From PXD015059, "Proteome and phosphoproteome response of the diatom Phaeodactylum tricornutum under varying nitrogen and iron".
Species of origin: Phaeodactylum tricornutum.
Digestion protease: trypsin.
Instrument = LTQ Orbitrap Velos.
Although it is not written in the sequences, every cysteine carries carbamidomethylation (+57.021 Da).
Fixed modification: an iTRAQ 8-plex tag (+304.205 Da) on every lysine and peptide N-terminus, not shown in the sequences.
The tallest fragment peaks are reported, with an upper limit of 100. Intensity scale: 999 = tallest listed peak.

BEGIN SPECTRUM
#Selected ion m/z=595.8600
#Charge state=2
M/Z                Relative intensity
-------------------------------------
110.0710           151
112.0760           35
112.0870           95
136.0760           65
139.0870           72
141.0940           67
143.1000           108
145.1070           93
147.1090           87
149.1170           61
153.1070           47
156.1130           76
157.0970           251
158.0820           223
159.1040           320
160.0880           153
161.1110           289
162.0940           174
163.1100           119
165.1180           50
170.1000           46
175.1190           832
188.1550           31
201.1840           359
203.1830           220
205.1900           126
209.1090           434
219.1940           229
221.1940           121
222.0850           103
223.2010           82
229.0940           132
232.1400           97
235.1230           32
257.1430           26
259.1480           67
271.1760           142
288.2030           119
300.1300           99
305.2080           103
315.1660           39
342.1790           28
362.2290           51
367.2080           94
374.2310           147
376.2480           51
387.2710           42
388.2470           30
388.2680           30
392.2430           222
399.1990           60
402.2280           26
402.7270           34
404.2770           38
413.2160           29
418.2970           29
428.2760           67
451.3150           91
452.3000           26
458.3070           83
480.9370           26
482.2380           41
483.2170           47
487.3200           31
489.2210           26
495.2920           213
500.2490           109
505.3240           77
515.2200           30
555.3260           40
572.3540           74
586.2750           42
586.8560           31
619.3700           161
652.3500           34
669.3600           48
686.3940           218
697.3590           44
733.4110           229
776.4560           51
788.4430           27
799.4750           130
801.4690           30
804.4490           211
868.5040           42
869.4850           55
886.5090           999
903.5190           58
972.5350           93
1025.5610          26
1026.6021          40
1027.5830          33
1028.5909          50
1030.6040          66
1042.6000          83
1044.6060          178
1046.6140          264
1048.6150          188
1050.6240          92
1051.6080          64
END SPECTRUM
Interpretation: SINNAVLR [99%]
Modified residues: only the fixed ones
Formula: C44[13C]7H91N16[15N]O15
Precursor mass error: -2.6 ppm
Share of listed intensity explained: 27%
Protein match: Uncharacterized protein (PTTT1_LOCUS11870, A0A8J9S1M9)
Position in protein: 46-53
Measured neutral mass: 1189.705 Da
Peaks accounted for:
y1 175.1190
y2 288.2030
y3 387.2710
y4 458.3070
y5 572.3540
y6 686.3940
y7 799.4750
b1 392.2430
b2 505.3240
b3 619.3700
b4 733.4110
b5 804.4490
b6 903.5190
y2-NH3 271.1760
y5-NH3 555.3260
y6-NH3 669.3600
b2-H2O 487.3200
a5 776.4560
parent-H2O++ 586.8560
internal NNA 300.1300
internal INN 342.1790
internal NNAV 399.1990
internal INNA 413.2160
imm R-NH3 112.0870